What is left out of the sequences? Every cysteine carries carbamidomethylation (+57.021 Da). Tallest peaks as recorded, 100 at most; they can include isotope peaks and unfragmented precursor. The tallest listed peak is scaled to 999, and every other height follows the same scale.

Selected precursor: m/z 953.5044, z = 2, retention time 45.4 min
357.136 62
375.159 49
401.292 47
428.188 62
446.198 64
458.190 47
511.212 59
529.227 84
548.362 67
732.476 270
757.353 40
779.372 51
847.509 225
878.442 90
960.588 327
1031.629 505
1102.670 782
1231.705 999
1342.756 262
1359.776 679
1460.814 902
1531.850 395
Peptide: TGSEATQEAALDALFLLR
Reliability: 99%
PTMs: none | Molecular formula: C83H136N22O29 | Matched intensity: 95% | Precursor neutral mass: 1904.994 Da
Peaks accounted for:
357.136	b4-H2O+
375.159	b4+
401.292	y3+
428.188	b5-H2O+
446.198	b5+
529.227	b6-H2O+
548.362	y4+
732.476	y6+
847.509	y7+
960.588	y8+
1031.629	y9+
1102.670	y10+
1231.705	y11+
1342.756	y12-NH3+
1359.776	y12+
1460.814	y13+
1531.850	y14+

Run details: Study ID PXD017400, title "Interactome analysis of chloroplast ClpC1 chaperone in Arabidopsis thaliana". Sample organism: Arabidopsis thaliana. Experimental condition: material: rosette leaf, StrepTactin affinity eluate. Enzyme used for proteolysis: trypsin. The peptides were measured on Q Exactive.